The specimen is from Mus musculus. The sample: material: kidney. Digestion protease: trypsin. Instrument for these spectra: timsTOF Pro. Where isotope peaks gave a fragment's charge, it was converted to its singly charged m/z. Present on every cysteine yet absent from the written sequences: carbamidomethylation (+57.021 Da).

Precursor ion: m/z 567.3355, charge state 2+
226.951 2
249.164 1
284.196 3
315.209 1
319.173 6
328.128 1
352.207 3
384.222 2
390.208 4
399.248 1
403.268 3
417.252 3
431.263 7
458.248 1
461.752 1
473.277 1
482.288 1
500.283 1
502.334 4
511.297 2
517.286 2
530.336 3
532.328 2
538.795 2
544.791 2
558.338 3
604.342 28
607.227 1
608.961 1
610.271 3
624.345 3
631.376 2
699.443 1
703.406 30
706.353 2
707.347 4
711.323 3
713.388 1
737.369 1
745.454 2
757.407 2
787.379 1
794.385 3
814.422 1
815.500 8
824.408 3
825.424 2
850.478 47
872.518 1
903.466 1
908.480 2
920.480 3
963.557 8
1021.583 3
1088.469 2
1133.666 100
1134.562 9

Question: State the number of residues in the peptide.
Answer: 10 residues in total.

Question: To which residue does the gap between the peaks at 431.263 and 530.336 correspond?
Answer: The spacing of 99.073 matches valine (V), whose residue mass is 99.068.

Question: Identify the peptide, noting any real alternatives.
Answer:
1. IGLFVK[+86.0368]AGSR (prob. 90%)

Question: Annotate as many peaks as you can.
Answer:
- b3, 284.196
- y3, 319.173
- y6^2+, 352.207
- y4, 390.208
- b7-H2O^2+, 399.248
- a4, 403.268
- b4, 431.263
- y8-H2O^2+, 473.277
- y8^2+, 482.288
- a5, 502.334
- b5, 530.336
- prec-H2O^2+, 558.338
- y5, 604.342
- y6, 703.406
- b7, 815.500
- y7, 850.478
- b8, 872.518
- y8, 963.557
- prec, 1133.666